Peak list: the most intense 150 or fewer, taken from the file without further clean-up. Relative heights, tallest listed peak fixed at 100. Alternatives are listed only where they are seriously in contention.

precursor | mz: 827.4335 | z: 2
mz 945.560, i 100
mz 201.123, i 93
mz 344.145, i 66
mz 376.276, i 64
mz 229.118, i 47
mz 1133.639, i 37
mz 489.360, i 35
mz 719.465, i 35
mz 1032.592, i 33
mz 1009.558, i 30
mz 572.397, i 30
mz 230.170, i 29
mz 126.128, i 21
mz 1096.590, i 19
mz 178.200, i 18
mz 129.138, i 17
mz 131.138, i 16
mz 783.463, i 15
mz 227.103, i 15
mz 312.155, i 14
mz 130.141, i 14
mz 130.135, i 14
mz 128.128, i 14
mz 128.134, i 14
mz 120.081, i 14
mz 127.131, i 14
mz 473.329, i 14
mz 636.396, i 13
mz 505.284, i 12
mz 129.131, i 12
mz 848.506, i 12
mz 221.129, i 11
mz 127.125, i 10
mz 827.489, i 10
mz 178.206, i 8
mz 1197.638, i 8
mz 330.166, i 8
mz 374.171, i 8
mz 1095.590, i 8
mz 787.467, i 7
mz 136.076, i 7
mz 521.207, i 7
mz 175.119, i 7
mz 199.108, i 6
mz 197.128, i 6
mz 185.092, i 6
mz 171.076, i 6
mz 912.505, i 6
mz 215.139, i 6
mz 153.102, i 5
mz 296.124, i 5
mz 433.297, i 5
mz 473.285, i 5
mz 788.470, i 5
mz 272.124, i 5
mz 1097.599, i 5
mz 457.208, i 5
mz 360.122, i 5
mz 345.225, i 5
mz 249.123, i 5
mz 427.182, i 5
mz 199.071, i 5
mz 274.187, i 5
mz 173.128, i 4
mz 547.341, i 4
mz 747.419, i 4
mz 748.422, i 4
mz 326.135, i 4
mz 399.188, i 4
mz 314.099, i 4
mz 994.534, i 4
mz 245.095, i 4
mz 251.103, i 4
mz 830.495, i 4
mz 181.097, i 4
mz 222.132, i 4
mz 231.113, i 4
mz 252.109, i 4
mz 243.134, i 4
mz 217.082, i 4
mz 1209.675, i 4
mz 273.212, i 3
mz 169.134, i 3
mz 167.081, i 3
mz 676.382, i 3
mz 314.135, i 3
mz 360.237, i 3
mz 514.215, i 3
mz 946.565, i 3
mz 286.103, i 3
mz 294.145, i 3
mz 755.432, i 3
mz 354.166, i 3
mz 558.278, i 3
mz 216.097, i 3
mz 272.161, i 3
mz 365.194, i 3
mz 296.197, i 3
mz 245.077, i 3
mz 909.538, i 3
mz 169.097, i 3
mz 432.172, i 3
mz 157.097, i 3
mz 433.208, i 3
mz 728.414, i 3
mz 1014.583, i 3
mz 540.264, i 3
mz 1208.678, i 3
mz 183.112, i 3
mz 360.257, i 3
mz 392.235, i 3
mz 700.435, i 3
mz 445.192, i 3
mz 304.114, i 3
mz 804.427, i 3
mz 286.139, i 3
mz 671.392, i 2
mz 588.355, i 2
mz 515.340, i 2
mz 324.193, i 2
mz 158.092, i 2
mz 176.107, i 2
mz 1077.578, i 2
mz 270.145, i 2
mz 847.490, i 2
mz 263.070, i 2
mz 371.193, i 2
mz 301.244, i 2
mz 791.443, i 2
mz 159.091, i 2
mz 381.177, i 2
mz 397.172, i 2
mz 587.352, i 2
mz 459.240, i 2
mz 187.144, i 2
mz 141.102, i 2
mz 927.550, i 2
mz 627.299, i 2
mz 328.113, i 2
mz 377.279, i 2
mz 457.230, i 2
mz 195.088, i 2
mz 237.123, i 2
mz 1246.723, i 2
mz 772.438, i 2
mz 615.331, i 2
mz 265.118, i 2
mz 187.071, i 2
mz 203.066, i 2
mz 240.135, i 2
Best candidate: DIDITSPEFM[Oxidation]IK[TMT6plex] - 0.99
Chemical formula: C71[13C]4H121N14[15N]O24S
Monoisotopic mass: 1652.8534 Da
Matched intensity: 69%
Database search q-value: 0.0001
Source protein: AHNAK nucleoprotein (Ahnak, E9Q616)
Protein's organism: Mus musculus
Observed mass: 1652.852 Da
Residues the ladder does not order: D1-I2
What each peak is:
imm(F): 120.081
reporter ion: 126.128
reporter ion: 127.125
reporter ion: 127.131
reporter ion: 128.128
reporter ion: 128.134
reporter ion: 129.131
reporter ion: 129.138
reporter ion: 130.135
reporter ion: 130.141
reporter ion: 131.138
a2: 201.123
b2: 229.118
whole tag: 230.170
int. TSP: 286.139
int. SPE-H2O: 296.124
int. DIT-H2O: 312.155
int. SPE: 314.135
b3-H2O: 326.135
int. DIT: 330.166
b3: 344.145
int. PEF: 374.171
y1: 376.276
y1 iso1: 377.279
b4: 457.230
y6-CH4SO++: 473.285
y2: 489.360
y6++: 505.284
int. PEFM[Oxidation]: 521.207
b5-H2O: 540.264
b5: 558.278
y3-CH4SO: 572.397
b6-H2O: 627.299
y3: 636.396
y4-CH4SO: 719.465
y4: 783.463
y5-CH4SO: 848.506
y5: 912.505
y6-CH4SO: 945.560
y6-CH4SO iso1: 946.565
y6: 1009.558
y7-CH4SO: 1032.592
y7: 1096.590
y7 iso1: 1097.599
y8-CH4SO: 1133.639
y8: 1197.638
y9-CH4SO: 1246.723

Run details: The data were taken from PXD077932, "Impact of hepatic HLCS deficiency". Species of origin: Mus musculus. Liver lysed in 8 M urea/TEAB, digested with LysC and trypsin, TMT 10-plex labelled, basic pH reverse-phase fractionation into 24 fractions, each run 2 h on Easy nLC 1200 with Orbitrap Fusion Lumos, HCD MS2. Peptides were generated by digestion with trypsin. Peptides were fragmented with HCD and the spectra were recorded on Orbitrap Fusion Lumos.